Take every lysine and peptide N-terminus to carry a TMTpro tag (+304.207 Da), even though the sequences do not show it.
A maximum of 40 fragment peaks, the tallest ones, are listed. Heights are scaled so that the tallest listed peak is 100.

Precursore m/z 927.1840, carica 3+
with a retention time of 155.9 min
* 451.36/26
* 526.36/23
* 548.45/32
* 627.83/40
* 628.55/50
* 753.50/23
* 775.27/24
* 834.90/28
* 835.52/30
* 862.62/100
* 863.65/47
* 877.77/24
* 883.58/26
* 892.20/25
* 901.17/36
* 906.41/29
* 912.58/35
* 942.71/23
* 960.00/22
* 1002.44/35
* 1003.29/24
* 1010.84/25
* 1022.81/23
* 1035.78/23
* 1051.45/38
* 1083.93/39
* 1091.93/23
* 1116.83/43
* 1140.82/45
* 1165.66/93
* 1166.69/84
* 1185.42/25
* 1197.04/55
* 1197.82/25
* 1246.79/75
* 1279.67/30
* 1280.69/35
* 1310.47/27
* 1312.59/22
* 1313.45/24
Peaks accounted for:
- b5, 862.62
- b5 M+1, 863.65
- y16^2, 960.00
- b15^2, 1002.44
- b16^2, 1083.93
- y9, 1165.66
- y9 M+1, 1166.69
- b18^2, 1197.04
- y10, 1279.67
Potential peptides:
  IAMLEPLTVDLNPQYYLLVNR 0.60
Observed mass: 2778.530 Da

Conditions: In terms of species, the sample is from Homo sapiens. Sample conditions: strain: HEK293T; material: cultured cells; extract: AHA-labelled newly synthesized proteins, streptavidin enrichment. Proteolytic enzyme: trypsin. Instrument: Orbitrap Fusion Lumos, CID. Fragment m/z values are accurate only to about 0.5.